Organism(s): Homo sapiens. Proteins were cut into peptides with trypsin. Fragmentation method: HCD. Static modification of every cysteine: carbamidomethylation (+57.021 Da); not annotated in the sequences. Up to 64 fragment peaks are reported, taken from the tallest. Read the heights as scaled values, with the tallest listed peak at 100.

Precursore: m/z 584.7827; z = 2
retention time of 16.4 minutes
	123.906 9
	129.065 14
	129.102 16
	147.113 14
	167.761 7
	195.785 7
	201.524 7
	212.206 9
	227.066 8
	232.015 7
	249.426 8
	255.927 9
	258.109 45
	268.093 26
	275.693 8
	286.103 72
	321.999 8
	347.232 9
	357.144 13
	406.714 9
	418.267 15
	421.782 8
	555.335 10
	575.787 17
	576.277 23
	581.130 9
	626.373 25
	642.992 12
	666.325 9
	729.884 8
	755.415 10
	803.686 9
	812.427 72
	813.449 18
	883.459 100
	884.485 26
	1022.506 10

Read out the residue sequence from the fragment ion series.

The uncharged mass of the precursor at m/z 584.7827 (2+) is 1167.551 Da.

For the y series, read from the C-terminus and start from water plus a proton (19.018):
y1 147.113: +128.095 = K
y3 347.232: +200.119 = possibly L/I + S, or T + V
y4 418.267: +71.035 = A
y5 555.335: +137.068 = H
y6 626.373: +71.038 = A
y7 755.415: +129.042 = E
y8 812.427: +57.012 = G
y9 883.459: +71.032 = A
MH+ - last y ion: 285.10 = an open gap

b ladder, starting at 1.007 for a proton, read from the N-terminus:
b 286.103: +285.096 = an open gap
b 357.144: +71.041 = A

Reading, N- to C-terminus: (285.096 Da)AGEAHA(200.119 Da)K (unresolved stretches are given as masses).

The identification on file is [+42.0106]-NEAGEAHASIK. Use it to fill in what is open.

[+42.0106]-NE accounts for the 285.096 gap (calc. 285.096).
SI accounts for the 200.119 gap (calc. 200.116).
Peptide mass: 1167.552 Da (calculated).

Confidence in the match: 99%
Fragment assignments: 129.065 -> a(1); 129.102 -> y(1)-H2O; 147.113 -> y(1); 258.109 -> a(2); 268.093 -> b(2)-H2O; 286.103 -> b(2); 347.232 -> y(3); 357.144 -> b(3); 406.714 -> y(8) 2+; 418.267 -> y(4); 555.335 -> y(5); 575.787 -> prec-H2O 2+; 576.277 -> prec-NH3 2+; 626.373 -> y(6); 755.415 -> y(7); 812.427 -> y(8); 883.459 -> y(9)